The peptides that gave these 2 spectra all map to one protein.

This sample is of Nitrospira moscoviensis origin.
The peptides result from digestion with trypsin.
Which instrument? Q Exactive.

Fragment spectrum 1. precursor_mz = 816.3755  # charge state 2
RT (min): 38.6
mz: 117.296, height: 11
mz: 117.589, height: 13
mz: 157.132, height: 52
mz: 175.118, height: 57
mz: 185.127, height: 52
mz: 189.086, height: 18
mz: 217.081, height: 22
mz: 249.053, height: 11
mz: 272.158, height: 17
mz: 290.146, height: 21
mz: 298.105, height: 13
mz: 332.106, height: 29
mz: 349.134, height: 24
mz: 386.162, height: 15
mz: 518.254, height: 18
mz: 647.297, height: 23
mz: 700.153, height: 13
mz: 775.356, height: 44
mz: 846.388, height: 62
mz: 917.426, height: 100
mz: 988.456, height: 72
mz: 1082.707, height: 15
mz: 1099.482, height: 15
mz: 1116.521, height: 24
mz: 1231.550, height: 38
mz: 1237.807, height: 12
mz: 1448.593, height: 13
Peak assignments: 157.132 -> a(2) | 175.118 -> y(1) | 185.127 -> b(2) | 189.086 -> SE-CO internal | 217.081 -> SE internal | 272.158 -> b(3) | 290.146 -> y(2) | 332.106 -> SED internal | 386.162 -> DQAA internal | 518.254 -> y(4) | 647.297 -> y(5) | 775.356 -> y(6) | 846.388 -> y(7) | 917.426 -> y(8) | 988.456 -> y(9) | 1116.521 -> y(10) | 1231.550 -> y(11)
Suggested sequence: ALSEDQAAAQEEVDR
P(correct): 0.99

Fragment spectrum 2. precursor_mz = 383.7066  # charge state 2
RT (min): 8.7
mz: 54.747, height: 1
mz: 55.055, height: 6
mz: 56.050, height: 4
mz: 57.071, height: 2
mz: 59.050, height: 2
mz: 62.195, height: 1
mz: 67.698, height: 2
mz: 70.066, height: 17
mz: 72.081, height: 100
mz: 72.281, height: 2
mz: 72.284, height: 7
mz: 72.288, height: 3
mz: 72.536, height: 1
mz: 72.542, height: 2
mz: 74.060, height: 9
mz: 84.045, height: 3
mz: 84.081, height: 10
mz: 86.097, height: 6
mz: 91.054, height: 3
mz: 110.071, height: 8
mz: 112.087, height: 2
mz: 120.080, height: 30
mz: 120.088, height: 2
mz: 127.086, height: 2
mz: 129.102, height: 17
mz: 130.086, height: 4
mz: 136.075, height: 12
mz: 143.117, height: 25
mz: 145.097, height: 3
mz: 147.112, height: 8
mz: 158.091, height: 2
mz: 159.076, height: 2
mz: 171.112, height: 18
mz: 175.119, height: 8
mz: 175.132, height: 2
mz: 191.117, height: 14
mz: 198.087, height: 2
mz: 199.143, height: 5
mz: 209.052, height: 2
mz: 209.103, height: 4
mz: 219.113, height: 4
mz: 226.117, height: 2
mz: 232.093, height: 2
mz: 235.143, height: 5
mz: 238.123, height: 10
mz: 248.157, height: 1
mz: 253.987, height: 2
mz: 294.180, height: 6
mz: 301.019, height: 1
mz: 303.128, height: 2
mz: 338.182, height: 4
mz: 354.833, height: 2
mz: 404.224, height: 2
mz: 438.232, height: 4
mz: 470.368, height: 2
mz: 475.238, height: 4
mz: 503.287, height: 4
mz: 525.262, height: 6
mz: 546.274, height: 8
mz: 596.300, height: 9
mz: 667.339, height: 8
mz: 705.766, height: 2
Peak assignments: 72.081 -> immonium V | 84.081 -> immonium K-NH3 | 120.080 -> immonium F | 129.102 -> y(1)-H2O | 130.086 -> y(1)-NH3 | 143.117 -> a(2) | 147.112 -> y(1) | 159.076 -> AS internal | 171.112 -> b(2) | 232.093 -> SGS internal | 294.180 -> y(2) | 303.128 -> ASGS internal | 438.232 -> y(4) | 525.262 -> y(5) | 596.300 -> y(6) | 667.339 -> y(7)
Suggested sequence: VAASGSFK
P(correct): 0.99

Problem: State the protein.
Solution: Putative RND efflux system, membrane fusion protein (NITMOv2_0021, A0A0K2G6B4).

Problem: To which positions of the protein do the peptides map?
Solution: ALSEDQAAAQEEVDR (132-146), VAASGSFK (342-349).

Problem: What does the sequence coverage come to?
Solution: The protein has 375 residues and they cover 23 of them (6%).